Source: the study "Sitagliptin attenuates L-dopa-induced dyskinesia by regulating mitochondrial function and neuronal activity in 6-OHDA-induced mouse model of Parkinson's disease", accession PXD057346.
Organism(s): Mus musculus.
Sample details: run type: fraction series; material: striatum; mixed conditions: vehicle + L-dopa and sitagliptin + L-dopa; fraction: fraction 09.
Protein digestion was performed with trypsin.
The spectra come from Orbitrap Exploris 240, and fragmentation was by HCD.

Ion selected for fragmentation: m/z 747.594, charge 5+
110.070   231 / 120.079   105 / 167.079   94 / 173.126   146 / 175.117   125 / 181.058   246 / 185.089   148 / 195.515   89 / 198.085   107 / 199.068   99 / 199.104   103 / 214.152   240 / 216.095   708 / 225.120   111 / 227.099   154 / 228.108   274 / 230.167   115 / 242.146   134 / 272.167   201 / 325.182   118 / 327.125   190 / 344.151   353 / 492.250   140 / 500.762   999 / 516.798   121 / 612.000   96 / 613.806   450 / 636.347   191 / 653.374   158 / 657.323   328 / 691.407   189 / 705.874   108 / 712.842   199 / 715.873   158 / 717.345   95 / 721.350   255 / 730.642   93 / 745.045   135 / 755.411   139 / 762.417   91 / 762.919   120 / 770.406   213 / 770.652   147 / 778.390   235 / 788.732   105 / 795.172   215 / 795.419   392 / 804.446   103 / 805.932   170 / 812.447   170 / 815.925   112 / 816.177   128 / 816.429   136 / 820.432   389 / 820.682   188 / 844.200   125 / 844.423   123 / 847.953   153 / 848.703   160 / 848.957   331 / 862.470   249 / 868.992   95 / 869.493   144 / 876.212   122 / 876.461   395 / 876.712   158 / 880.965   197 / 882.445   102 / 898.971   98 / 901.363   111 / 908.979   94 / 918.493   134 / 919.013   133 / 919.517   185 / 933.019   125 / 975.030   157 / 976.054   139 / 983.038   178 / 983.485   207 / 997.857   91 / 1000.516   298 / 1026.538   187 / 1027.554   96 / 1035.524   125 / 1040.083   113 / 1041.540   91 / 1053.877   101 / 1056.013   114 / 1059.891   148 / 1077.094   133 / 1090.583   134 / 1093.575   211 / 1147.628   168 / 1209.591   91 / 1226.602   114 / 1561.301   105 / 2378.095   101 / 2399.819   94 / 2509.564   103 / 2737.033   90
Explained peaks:
175.117 y1
272.167 y2
653.374 y6
816.429 y7
1000.516 y9
500.762 y9(2+)
1226.602 y11
613.806 y11(2+)
657.323 y12(2+)
721.350 y13(2+)
1026.538 y27(3+)
216.095 b2
344.151 b3
1090.583 b19(2+)
636.347 y6-17
983.485 y9-17
492.250 y9-17(2+)
1209.591 y11-17
712.842 y13-17(2+)
882.445 y16-18(2+)
198.085 b2-18
199.068 b2-17
327.125 b3-17
804.446 b13-17(2+)
230.167 cleaved tag
First choice: SQQLTVSAAQK(+229.16)PRPSSGNLLQSPEPSYGPARPR (0.90)
Theoretical neutral mass: 3732.9863 Da; Share of listed intensity explained: 34%; Bonds covered: 12 of 32; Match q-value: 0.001; Protein's organism: Mus musculus